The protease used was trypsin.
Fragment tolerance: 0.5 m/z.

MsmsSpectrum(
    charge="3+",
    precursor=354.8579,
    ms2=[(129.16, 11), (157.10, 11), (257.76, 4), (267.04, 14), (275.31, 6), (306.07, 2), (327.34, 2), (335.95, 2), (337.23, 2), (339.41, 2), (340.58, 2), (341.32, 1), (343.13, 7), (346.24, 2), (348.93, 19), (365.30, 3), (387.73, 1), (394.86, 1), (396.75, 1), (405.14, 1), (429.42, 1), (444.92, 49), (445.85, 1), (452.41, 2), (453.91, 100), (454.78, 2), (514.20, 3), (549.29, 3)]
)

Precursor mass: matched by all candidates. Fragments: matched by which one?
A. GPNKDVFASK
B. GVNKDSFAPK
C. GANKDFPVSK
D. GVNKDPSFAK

D fits best. Matches (b and y ions) = 4 for A, 7 for B, 3 for C and 10 for D.

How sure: confident
Annotated peaks: y_8^2 (453.91), y_8-H2O^2 (444.92), prec-H2O^3 (348.93), y_5-NH3^2 (267.04), b_2 (157.10), a_2 or y_1-H2O (129.16), y_5^2 (275.31), b_5^2 (257.76), y_3 (365.30), b_5 (514.20), y_5 (549.29), y_9^3 (335.95)